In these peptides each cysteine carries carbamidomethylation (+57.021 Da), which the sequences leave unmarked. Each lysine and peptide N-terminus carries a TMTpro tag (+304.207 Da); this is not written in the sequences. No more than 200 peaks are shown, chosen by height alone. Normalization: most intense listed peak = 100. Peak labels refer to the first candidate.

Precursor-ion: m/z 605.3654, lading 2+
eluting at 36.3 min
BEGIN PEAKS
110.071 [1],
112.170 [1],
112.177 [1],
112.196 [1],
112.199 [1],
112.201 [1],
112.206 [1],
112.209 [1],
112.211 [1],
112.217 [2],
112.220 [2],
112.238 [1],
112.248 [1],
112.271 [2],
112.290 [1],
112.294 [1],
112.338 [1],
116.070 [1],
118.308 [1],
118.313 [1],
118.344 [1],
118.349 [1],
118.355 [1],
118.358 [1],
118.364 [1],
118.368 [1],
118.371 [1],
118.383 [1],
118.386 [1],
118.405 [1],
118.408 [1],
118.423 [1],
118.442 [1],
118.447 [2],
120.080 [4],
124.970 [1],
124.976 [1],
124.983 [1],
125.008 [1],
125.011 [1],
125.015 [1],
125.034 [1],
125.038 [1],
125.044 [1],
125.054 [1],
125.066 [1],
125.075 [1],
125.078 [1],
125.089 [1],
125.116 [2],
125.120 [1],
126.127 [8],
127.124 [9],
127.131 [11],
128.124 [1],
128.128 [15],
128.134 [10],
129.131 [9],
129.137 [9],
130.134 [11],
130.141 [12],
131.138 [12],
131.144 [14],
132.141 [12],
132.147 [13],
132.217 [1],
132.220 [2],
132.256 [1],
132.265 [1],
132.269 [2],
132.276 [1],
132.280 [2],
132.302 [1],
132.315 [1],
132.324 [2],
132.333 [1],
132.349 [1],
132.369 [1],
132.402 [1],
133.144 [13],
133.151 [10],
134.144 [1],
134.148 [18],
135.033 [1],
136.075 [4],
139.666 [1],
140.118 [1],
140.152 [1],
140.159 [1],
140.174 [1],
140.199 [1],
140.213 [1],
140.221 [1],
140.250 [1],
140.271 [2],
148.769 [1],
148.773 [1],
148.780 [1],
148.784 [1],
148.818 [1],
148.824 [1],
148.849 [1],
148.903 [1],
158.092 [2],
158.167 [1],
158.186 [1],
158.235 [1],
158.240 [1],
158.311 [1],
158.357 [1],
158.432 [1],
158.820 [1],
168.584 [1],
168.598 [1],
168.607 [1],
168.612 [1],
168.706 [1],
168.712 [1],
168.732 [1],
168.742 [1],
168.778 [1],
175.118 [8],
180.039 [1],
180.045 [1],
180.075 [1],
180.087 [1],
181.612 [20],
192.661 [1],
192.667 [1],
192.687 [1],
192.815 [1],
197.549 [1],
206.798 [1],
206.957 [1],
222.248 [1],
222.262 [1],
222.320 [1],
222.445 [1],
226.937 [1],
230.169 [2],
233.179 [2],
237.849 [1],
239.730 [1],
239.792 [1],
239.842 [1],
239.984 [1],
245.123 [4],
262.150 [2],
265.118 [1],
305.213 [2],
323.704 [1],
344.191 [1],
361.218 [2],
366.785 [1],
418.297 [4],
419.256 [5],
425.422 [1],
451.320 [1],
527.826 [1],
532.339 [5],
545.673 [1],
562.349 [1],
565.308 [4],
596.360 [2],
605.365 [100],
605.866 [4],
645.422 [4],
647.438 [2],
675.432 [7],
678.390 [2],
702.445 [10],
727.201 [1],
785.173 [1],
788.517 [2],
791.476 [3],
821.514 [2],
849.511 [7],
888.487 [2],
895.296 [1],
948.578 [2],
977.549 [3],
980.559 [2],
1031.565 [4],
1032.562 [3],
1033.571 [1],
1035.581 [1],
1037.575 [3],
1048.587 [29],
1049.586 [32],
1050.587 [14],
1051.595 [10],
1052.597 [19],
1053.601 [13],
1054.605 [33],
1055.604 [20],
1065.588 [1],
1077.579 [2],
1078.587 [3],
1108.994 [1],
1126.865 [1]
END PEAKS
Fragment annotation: y(1)+ +R at 175.12, y(2)+ +S at 262.15, y(3)+ +V at 361.22, y(5)+ +GF at 565.31, y(6)+ +I at 678.39, y(7)+ +L at 791.48, b(1)+ +N at 419.26, b(2)+ +L at 532.34, b(3)+ +I at 645.42, b(4)+ +G at 702.45, b(5)+ +F at 849.51, b(6)+ +V at 948.58, y(1)-NH3+ at 158.09, y(2)-NH3+ at 245.12, y(3)-NH3+ at 344.19, a(5)+ at 821.51, parent-H2O++ at 596.36, parent++ at 605.37, imm(F) at 120.08, cleaved tag at 305.21, reporter ion at 126.13, reporter ion at 127.12, reporter ion at 127.13, reporter ion at 128.12, reporter ion at 128.13, reporter ion at 128.13, reporter ion at 129.13, reporter ion at 129.14, reporter ion at 130.13, reporter ion at 130.14, reporter ion at 131.14, reporter ion at 131.14, reporter ion at 132.14, reporter ion at 132.15, reporter ion at 133.14, reporter ion at 133.15, reporter ion at 134.14, reporter ion at 134.15, parent++ 13C at 605.87
Putative peptide: NLIGFVSR
Conf.: 99%
Elemental formula: C49[13C]7H93N13[15N]2O14
Mass error: -3.3 ppm
Share of listed intensity explained: 48%
Protein match: Biliverdin reductase A (BLVRA, P53004)
Protein's organism: Homo sapiens
Cleavage: one end was not made by the enzyme
Stretches of unproven order: none

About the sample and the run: Species of origin: Homo sapiens. Experimental condition: material: Merkel cell carcinoma cells. The digestion used trypsin. Instrument and fragmentation method: Orbitrap Eclipse, HCD.